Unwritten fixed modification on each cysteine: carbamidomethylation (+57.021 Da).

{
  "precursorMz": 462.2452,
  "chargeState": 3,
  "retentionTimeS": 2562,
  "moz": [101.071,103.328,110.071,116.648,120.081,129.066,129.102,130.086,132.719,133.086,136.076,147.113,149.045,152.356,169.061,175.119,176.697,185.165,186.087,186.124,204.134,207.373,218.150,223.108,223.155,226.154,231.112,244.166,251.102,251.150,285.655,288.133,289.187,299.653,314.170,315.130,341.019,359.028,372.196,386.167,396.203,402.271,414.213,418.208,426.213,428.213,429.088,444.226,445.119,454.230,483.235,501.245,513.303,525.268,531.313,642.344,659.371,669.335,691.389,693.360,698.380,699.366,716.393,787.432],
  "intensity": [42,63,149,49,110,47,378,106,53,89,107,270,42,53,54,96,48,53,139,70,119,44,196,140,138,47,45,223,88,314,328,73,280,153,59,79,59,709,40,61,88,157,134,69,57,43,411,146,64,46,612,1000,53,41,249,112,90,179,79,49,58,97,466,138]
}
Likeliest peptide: HLYSPAGQEIAAK - secure
Elemental formula: C62H97N17O19
Calculated mass: 1383.7147 Da
Precursor error: -0.6 ppm
Share of listed intensity explained: 64%
Order not fixed by the main ion series: H1-L2
Explained peaks:
* 101.071 = Q immonium
* 110.071 = H immonium
* 129.066 = AG internal
* 129.102 = y(1)-18
* 130.086 = y(1)-17
* 136.076 = Y immonium
* 147.113 = y(1)
* 186.087 = GQ internal
* 218.150 = y(2)
* 223.108 = YS-28 internal
* 223.155 = a(2)
* 251.102 = YS internal
* 251.150 = b(2)
* 289.187 = y(3)
* 299.653 = b(5)(2+)
* 314.170 = EIA internal
* 315.130 = GQE internal
* 386.167 = AGQE internal
* 396.203 = b(3)-18
* 402.271 = y(4)
* 414.213 = b(3)
* 428.213 = GQEI internal
* 483.235 = b(4)-18
* 501.245 = b(4)
* 513.303 = y(5)-18
* 531.313 = y(5)
* 642.344 = y(6)-17
* 659.371 = y(6)
* 669.335 = b(6)
* 698.380 = y(7)-18
* 699.366 = y(7)-17
* 716.393 = y(7)
* 787.432 = y(8)

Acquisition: Proteins were cut into peptides with trypsin. Instrument = Q Exactive HF.